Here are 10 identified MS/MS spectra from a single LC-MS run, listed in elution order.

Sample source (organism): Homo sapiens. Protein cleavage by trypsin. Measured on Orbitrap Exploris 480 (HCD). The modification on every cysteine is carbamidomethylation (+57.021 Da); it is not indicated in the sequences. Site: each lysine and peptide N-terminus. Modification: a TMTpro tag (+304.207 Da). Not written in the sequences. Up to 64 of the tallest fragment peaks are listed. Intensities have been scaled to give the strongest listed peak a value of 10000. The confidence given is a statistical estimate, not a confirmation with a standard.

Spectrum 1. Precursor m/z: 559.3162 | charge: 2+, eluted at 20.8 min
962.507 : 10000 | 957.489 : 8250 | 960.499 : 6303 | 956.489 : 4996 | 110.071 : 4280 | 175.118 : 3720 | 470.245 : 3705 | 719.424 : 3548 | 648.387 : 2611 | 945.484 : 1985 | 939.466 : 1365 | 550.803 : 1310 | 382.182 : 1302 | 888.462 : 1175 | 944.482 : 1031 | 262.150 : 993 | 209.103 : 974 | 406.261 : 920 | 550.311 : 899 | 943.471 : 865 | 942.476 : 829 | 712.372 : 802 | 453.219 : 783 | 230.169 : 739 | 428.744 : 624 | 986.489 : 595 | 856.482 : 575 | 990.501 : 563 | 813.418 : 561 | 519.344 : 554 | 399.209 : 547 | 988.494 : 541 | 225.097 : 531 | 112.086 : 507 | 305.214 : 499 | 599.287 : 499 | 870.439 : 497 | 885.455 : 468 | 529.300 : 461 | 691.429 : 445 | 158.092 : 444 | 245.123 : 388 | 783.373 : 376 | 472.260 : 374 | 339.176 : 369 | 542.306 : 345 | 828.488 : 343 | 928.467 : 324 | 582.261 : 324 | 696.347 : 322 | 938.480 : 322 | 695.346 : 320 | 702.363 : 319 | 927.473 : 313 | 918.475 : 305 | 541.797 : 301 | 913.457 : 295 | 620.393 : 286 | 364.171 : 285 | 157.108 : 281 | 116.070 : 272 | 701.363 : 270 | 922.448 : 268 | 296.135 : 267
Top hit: TIEAHSR
Probability correct: 0.99
Precursor error: -3.0 ppm
Bonds covered: 6 of 6
Ions assigned:
  175.118 y1
  262.150 y2
  399.209 y3
  470.245 y4
  599.287 y5
  712.372 y6
  406.261 b1
  519.344 b2
  648.387 b3
  719.424 b4
  856.482 b5
  428.744 b5(2+)
  472.260 b6(2+)
  157.108 y1-18
  158.092 y1-17
  245.123 y2-17
  382.182 y3-17
  453.219 y4-17
  582.261 y5-17
  695.346 y6-17
  620.393 a3
  691.429 a4
  828.488 a5
  550.311 prec-18(2+)
  550.803 prec-17(2+)
  296.135 internal AHS
  110.071 imm H
  112.086 imm R-17
  305.214 tag ion

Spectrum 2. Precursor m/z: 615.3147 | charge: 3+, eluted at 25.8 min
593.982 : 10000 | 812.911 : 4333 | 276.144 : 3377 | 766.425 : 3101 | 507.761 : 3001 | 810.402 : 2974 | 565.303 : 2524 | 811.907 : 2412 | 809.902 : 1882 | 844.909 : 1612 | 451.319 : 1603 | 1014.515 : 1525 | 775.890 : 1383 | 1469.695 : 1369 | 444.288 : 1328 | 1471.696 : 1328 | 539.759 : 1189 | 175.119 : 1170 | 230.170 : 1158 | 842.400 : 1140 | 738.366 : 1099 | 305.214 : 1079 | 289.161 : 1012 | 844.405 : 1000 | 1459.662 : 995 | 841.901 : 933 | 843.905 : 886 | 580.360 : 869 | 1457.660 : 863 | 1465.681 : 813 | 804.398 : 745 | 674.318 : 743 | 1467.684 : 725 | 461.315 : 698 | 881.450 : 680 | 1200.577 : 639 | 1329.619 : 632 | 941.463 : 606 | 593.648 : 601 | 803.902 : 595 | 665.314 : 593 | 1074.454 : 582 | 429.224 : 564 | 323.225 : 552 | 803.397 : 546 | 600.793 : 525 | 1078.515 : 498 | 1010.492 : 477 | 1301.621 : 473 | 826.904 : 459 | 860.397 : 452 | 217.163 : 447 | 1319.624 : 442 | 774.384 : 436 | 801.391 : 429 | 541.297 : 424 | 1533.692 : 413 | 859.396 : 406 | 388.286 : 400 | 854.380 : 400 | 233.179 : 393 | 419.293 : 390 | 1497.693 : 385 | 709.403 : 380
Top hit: RPM(ox)EEDGEEK
Probability correct: 0.90
Precursor error: -3.0 ppm
Bonds covered: 7 of 9
Ions assigned:
  451.319 y1
  580.360 y2
  709.403 y3
  766.425 y4
  881.450 y5
  1010.492 y6
  461.315 b1
  1078.515 b6
  539.759 b6(2+)
  1319.624 y9-64
  1014.515 b6-64
  1200.577 b8-64
  1329.619 b9-64
  593.982 prec-64(3+)
  305.214 tag ion

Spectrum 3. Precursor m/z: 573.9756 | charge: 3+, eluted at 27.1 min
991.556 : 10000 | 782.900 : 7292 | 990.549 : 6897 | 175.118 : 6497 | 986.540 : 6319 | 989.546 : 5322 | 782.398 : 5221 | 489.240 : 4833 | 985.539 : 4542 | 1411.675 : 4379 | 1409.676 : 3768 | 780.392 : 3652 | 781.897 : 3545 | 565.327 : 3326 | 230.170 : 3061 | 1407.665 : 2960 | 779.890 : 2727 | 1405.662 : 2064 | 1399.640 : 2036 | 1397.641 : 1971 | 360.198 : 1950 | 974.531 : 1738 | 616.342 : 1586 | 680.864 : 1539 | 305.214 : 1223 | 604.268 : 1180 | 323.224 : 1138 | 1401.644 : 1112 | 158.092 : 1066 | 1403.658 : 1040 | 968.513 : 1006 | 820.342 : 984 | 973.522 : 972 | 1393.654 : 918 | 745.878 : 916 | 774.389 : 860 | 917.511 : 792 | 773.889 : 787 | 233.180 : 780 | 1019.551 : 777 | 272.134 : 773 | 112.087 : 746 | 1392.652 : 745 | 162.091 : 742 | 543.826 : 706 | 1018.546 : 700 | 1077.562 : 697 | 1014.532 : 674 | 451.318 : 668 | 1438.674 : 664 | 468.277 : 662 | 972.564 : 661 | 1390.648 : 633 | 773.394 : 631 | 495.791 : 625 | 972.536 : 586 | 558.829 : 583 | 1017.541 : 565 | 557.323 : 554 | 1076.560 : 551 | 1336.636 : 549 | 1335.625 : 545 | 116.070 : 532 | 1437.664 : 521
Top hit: YKSEDEANR
Probability correct: 0.99
Precursor error: -2.0 ppm
Bonds covered: 6 of 8
Ions assigned:
  175.118 y1
  360.198 y3
  489.240 y4
  604.268 y5
  820.342 y7
  468.277 b1
  558.829 b4(2+)
  616.342 b5(2+)
  680.864 b6(2+)
  158.092 y1-17
  272.134 y2-17
  112.087 imm R-17
  305.214 tag ion

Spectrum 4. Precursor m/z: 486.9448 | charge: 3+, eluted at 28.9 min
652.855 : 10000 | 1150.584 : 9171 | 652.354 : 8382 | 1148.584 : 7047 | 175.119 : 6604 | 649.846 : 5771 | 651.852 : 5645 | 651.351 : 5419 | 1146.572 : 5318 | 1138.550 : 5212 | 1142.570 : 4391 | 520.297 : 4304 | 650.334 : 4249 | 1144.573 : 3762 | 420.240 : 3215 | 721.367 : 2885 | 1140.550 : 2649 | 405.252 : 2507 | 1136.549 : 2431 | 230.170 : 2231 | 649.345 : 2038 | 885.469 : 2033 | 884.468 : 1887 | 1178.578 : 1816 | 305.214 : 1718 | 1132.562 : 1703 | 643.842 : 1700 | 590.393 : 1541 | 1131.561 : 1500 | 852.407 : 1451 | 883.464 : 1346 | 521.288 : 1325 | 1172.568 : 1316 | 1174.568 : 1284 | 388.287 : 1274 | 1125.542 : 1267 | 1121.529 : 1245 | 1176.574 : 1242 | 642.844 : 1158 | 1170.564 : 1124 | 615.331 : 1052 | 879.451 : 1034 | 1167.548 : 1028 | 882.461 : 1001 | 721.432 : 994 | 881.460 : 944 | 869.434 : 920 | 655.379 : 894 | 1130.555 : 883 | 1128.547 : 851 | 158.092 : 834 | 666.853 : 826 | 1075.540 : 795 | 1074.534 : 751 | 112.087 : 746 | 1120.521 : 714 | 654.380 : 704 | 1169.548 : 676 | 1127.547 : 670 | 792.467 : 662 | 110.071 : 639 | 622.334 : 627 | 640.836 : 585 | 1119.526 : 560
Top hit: DTEAMKR
Probability correct: 0.99
Precursor error: -2.2 ppm
Bonds covered: 6 of 6
Ions assigned:
  175.119 y1
  405.252 y4(2+)
  520.297 y6(2+)
  420.240 b1
  521.288 b2
  650.334 b3
  721.367 b4
  852.407 b5
  158.092 y1-17
  590.393 y2-17
  721.432 y3-17
  792.467 y4-17
  622.334 a3
  112.087 imm R-17
  305.214 tag ion

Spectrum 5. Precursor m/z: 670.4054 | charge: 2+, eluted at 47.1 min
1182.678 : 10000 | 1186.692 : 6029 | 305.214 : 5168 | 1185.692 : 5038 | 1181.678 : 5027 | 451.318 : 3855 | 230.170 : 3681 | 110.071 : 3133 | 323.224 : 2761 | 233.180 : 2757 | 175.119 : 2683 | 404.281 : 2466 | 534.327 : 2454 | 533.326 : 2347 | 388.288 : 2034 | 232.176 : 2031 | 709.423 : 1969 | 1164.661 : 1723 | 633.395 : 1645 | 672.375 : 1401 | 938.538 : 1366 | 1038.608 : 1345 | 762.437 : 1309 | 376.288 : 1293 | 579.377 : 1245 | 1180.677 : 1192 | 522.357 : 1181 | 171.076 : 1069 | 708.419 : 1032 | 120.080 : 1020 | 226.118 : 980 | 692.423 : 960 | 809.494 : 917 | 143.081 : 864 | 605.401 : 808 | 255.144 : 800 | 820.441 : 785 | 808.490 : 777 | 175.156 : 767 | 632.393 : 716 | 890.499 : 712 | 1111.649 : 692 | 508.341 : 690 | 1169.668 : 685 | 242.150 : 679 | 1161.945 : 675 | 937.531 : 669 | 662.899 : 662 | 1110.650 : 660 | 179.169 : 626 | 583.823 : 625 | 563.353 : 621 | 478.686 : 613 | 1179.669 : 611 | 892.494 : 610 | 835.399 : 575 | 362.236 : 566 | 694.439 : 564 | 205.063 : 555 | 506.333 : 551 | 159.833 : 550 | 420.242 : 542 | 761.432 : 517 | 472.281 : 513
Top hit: VEVEAGK
Probability correct: 0.90
Precursor error: -3.1 ppm
Bonds covered: 6 of 6
Ions assigned:
  451.318 y1
  508.341 y2
  579.377 y3
  708.419 y4
  404.281 b1
  533.326 b2
  632.393 b3
  761.432 b4
  376.288 a1
  305.214 tag ion

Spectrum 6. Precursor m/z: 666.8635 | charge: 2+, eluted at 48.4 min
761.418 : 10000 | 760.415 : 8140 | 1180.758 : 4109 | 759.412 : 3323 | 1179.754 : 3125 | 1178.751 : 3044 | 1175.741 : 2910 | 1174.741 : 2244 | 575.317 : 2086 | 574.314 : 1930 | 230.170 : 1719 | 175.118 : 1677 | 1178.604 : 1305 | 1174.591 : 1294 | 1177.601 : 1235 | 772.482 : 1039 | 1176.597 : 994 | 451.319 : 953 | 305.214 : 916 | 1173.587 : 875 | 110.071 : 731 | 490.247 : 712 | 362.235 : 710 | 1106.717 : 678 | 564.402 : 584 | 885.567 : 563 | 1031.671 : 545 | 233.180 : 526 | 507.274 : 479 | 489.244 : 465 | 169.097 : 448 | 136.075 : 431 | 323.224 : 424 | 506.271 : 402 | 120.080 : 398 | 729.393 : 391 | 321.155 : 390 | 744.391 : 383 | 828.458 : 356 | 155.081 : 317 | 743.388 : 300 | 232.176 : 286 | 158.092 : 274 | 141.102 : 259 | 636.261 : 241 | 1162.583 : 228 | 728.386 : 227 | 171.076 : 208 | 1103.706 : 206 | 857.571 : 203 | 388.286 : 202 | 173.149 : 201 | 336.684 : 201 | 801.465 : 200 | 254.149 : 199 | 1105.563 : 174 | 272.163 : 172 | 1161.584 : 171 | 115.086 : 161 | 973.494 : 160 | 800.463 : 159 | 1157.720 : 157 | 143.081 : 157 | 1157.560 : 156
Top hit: GPDPGVPAYR
Probability correct: 0.90
Precursor error: -2.5 ppm
Bonds covered: 5 of 9
Ions assigned:
  175.118 y1
  506.271 y4
  759.412 y7
  362.235 b1
  574.314 b3
  728.386 b5
  158.092 y1-17
  321.155 y2-17
  489.244 y4-17
  136.075 imm Y
  305.214 tag ion

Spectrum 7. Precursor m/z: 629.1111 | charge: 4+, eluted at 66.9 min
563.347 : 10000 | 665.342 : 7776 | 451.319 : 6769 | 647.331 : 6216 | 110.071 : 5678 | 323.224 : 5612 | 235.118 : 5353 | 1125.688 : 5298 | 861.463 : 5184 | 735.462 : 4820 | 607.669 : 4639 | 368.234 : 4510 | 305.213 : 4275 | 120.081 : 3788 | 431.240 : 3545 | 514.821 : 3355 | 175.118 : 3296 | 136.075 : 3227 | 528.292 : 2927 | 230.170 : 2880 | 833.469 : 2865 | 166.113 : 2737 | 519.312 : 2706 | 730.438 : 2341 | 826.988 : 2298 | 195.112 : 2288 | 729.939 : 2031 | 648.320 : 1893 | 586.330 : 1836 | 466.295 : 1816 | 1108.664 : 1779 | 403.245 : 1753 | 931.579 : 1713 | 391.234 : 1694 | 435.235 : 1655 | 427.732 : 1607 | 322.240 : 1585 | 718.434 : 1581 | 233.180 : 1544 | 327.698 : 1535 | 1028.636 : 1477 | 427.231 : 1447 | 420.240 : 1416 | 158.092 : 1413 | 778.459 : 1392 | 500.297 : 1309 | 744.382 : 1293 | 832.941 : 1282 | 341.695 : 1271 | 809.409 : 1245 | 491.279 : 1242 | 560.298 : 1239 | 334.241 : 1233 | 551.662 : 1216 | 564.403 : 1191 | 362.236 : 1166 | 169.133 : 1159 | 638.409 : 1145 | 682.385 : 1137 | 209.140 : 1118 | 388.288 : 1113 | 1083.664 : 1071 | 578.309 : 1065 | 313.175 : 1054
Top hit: DASSPVPPPHVPPPVPPLRPR
Probability correct: 0.99
Precursor error: -3.4 ppm
Bonds covered: 13 of 20
Ions assigned:
  175.118 y1
  638.409 y5
  735.462 y6
  368.234 y6(2+)
  931.579 y8
  466.295 y8(2+)
  1028.636 y9
  514.821 y9(2+)
  1125.688 y10
  563.347 y10(2+)
  729.939 y13(2+)
  778.459 y14(2+)
  519.312 y14(3+)
  826.988 y15(2+)
  551.662 y15(3+)
  420.240 b1
  491.279 b2
  578.309 b3
  665.342 b4
  861.463 b6
  158.092 y1-17
  718.434 y6-17
  1108.664 y10-17
  560.298 b3-18
  647.331 b4-18
  744.382 b5-18
  833.469 a6
  195.112 internal PP
  235.118 internal PH
  391.234 internal PVPP
  431.240 internal PPHV
  528.292 internal PPPHV
  110.071 imm H
  305.213 tag ion
  730.438 y13(2+) 13C

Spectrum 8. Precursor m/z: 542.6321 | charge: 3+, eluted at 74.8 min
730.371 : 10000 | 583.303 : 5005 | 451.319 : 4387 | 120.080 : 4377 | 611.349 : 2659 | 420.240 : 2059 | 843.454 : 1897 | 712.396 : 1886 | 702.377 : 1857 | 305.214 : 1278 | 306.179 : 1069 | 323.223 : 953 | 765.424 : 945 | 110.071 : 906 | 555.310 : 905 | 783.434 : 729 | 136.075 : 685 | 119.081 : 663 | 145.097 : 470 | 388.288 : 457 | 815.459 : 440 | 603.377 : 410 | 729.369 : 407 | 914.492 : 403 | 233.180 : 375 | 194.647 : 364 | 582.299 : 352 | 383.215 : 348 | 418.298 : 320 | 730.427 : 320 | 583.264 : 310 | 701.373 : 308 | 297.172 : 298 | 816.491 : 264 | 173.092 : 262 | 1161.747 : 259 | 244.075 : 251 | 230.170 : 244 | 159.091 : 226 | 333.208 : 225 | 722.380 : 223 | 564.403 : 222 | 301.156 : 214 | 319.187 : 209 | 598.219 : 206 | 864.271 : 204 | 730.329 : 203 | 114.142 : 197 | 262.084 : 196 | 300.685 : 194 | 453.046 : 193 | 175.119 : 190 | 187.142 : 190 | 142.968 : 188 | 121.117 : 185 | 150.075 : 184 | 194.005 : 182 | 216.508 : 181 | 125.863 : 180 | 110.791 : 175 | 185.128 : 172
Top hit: DYFIATCK
Probability correct: 0.99
Precursor error: -2.2 ppm
Bonds covered: 7 of 7
Ions assigned:
  451.319 y1
  611.349 y2
  306.179 y2(2+)
  712.396 y3
  783.434 y4
  420.240 b1
  583.303 b2
  730.371 b3
  843.454 b4
  914.492 b5
  765.424 y4-18
  383.215 y4-18(2+)
  555.310 a2
  702.377 a3
  815.459 a4
  145.097 internal AT-28
  173.092 internal AT
  185.128 internal IA
  244.075 internal TC-18
  262.084 internal TC
  120.080 imm F
  136.075 imm Y
  305.214 tag ion

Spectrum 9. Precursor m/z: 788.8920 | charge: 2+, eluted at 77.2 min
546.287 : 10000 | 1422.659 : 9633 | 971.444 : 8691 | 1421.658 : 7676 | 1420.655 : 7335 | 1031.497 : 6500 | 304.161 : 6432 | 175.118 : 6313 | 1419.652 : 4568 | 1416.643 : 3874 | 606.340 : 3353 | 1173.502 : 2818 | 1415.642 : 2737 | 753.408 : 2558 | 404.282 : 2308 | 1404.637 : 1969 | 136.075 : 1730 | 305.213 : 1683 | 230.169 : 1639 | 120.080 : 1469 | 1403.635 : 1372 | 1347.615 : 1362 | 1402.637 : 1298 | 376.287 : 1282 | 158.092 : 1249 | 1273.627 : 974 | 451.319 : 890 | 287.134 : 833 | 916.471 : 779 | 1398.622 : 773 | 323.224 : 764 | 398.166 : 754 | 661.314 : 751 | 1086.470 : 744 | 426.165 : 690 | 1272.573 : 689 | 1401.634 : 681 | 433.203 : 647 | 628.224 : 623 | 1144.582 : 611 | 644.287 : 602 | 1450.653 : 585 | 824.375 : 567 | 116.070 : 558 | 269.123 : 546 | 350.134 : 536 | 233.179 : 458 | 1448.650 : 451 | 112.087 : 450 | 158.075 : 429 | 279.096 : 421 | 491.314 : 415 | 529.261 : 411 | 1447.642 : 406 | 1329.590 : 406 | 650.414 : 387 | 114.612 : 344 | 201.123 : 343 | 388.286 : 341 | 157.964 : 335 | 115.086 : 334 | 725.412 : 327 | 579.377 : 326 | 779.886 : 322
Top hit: VSDFYDIEER
Probability correct: 0.99
Precursor error: -3.0 ppm
Bonds covered: 9 of 9
Ions assigned:
  175.118 y1
  304.161 y2
  433.203 y3
  546.287 y4
  661.314 y5
  824.375 y6
  971.444 y7
  1086.470 y8
  1173.502 y9
  404.282 b1
  491.314 b2
  606.340 b3
  753.408 b4
  916.471 b5
  1031.497 b6
  1144.582 b7
  1273.627 b8
  158.092 y1-17
  287.134 y2-17
  529.261 y4-17
  644.287 y5-17
  376.287 a1
  725.412 a4
  779.886 prec-18(2+)
  279.096 internal YD
  350.134 internal SDF
  426.165 internal DFY
  112.087 imm R-17
  120.080 imm F
  136.075 imm Y
  305.213 tag ion

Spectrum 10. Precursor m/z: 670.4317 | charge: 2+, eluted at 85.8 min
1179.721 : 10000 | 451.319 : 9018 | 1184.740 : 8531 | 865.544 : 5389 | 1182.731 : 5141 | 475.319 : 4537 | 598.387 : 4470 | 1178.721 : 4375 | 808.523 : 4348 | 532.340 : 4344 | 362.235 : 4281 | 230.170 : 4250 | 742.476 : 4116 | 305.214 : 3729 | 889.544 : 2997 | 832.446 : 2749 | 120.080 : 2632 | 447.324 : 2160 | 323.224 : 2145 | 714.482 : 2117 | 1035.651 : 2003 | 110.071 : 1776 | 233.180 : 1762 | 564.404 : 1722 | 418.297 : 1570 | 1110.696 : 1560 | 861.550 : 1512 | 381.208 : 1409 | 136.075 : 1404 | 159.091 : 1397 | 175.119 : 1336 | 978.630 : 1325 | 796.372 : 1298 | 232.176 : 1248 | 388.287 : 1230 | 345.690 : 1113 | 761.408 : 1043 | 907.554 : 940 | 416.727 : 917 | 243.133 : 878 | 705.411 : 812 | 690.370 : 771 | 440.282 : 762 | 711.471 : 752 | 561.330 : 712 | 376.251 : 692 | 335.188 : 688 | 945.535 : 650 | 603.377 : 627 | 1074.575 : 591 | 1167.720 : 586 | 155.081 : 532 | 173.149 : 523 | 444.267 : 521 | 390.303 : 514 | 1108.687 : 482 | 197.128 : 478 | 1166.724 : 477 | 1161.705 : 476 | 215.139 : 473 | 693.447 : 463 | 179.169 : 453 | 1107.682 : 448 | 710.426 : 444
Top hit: GLGPLFK
Probability correct: 0.99
Precursor error: -2.4 ppm
Bonds covered: 6 of 6
Ions assigned:
  451.319 y1
  598.387 y2
  711.471 y3
  808.523 y4
  865.544 y5
  978.630 y6
  362.235 b1
  475.319 b2
  532.340 b3
  742.476 b5
  889.544 b6
  447.324 a2
  714.482 a5
  861.550 a6
  120.080 imm F
  305.214 tag ion